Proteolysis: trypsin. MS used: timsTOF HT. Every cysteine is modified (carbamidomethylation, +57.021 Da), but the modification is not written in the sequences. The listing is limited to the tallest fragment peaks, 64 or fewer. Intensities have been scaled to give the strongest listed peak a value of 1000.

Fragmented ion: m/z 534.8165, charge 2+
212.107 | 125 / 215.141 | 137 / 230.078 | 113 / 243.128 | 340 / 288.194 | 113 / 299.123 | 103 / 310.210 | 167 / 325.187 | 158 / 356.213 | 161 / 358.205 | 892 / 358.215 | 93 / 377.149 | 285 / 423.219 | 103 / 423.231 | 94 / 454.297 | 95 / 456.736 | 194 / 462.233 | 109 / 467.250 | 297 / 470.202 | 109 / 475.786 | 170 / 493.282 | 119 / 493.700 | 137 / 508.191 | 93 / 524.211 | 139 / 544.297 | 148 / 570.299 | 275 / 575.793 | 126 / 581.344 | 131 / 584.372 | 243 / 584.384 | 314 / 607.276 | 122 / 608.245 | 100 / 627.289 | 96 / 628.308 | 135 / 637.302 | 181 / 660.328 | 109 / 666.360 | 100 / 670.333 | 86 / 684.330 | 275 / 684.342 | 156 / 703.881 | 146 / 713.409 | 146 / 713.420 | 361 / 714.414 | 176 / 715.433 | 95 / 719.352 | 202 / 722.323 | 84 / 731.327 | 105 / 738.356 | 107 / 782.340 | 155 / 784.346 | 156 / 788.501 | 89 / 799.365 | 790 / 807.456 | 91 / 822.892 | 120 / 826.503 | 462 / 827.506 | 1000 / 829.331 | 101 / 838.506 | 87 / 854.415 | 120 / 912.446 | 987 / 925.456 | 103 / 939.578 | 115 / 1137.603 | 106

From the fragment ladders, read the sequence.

Precursor: m/z 534.8165; charge: 2+; neutral mass: 1067.618 Da.

With water plus a proton (19.018) as the starting point, the y ladder from the C-terminus reads:
y(n) 358.205: +339.187 = residues not identified by this step
y(n) 584.372: +226.167 = tentatively L/I + L/I
y(n) 713.420: +129.048 = E
y(n) 826.503: +113.083 = L/I
y(n) 939.578: +113.075 = L/I
Last y ion to MH+: 129.05 = E

b ions, from the N-terminus, starting at a proton (1.007):
b2 243.128: +242.121 = a mass that would fit E + L/I, or K + N, or N + Q
b3 356.213: +113.085 = L/I

What the steps support is ELLE[226.167][339.187]; they leave the rest open. Each L may be isoleucine.

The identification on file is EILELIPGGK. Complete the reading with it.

226.167 = LI (calculated 226.168)
339.187 = PGGK (calculated 339.191)
Peptide mass: 1067.623 Da (calculated).

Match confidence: 0.99
Annotation:
358.205 → y4
826.503 → y8
713.420 → y7
243.128 → b2
467.250 → b4-H2O
584.372 → y6
356.213 → b3
215.141 → a2
939.578 → y9